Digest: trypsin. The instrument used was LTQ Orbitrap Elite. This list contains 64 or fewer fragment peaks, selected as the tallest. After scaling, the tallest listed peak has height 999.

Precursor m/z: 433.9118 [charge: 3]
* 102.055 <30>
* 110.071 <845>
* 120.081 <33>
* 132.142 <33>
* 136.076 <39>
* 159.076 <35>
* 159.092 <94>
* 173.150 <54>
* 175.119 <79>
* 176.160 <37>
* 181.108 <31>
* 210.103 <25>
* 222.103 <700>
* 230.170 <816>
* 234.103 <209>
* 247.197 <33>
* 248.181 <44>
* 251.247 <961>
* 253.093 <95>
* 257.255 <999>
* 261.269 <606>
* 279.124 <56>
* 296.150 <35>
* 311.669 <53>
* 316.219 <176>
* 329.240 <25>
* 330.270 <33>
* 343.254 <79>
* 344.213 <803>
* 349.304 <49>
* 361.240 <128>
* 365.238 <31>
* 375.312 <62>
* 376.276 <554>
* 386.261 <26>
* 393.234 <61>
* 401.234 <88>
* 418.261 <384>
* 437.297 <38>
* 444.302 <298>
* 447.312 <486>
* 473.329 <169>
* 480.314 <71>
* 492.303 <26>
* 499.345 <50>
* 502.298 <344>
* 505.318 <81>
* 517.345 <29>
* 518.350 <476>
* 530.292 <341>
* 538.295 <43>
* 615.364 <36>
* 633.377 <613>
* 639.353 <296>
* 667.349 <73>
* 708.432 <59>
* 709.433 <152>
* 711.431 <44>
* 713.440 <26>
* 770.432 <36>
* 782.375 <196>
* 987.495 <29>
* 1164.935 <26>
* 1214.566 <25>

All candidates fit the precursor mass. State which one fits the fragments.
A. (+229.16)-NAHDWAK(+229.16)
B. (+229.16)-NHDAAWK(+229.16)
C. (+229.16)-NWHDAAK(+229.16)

C, that is, (+229.16)-NWHDAAK(+229.16).

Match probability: 0.99
Peak identities: 376.28 [y1], 447.31 [y2], 518.35 [y3], 633.38 [y4], 770.43 [y5], 344.21 [b1], 530.29 [b2], 667.35 [b3], 782.38 [b4], 615.36 [y4-H2O], 316.22 [a1], 502.30 [a2], 639.35 [a3], 253.09 [int(HD)], 110.07 [imm(H)], 159.09 [imm(W)], 230.17 [whole tag]